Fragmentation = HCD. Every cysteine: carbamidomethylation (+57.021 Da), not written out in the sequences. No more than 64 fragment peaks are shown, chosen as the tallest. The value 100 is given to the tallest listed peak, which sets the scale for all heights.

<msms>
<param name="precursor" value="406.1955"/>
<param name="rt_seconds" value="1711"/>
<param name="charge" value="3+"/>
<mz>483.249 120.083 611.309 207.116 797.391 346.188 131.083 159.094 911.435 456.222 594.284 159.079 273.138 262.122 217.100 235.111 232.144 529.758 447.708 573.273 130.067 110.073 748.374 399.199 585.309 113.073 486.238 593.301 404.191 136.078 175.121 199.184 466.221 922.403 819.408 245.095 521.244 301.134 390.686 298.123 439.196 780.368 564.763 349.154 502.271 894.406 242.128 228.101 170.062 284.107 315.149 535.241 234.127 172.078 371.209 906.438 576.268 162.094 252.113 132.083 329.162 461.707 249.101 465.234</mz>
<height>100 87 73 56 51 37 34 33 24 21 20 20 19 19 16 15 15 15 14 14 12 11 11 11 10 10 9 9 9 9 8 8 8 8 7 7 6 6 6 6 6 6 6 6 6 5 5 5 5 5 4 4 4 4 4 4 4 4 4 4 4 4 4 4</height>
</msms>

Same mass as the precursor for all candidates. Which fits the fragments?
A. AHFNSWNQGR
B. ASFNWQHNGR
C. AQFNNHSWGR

Answer: B
Matches among the b and y ions: 3 for A, 13 for B and 3 for C.

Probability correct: 99%
Explained peaks: {"110.073": "imm(H)", "120.083": "imm(F)", "131.083": "a2", "159.079": "b2", "159.094": "imm(W)", "175.121": "y1", "207.116": "int SF-CO", "217.100": "int SF-H2O", "232.144": "y2", "234.127": "int FN-CO", "235.111": "int SF", "242.128": "y4²⁺", "252.113": "int HN", "262.122": "int FN", "273.138": "int NW-CO", "301.134": "int NW", "315.149": "int WQ", "329.162": "y3-NH3", "346.188": "y3", "349.154": "int SFN", "390.686": "y6-NH3²⁺", "399.199": "y6²⁺", "447.708": "y7-NH3²⁺", "456.222": "y7²⁺", "465.234": "y4-H2O", "466.221": "y4-NH3", "483.249": "y4", "521.244": "y8-NH3²⁺", "529.758": "y8²⁺", "535.241": "int SFNW", "564.763": "y9-NH3²⁺", "573.273": "y9²⁺", "576.268": "int FNWQ", "594.284": "y5-NH3", "611.309": "y5", "780.368": "y6-NH3", "797.391": "y6", "894.406": "y7-NH3", "911.435": "y7"}